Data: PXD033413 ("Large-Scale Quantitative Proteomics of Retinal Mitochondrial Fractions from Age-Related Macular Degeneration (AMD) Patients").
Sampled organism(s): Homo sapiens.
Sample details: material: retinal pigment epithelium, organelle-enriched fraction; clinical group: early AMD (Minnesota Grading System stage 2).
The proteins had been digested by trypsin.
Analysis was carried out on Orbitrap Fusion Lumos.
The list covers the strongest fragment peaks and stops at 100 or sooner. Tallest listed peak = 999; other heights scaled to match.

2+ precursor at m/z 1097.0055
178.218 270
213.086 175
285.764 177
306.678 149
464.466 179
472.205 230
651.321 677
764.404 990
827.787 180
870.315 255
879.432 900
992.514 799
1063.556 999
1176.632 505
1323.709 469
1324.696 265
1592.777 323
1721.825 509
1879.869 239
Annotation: 1063.556 y10, 764.404 y7, 879.432 y8, 992.514 y9, 651.321 y6, 1721.825 y16, 1176.632 y11, 1323.709 y12, 1592.777 y15, 870.315 b9, 1879.869 y18, 472.205 b5, 213.086 int(PD)
Interpretation: TPDGTEN(-nh3)GDFLALDLGGTNFR 70%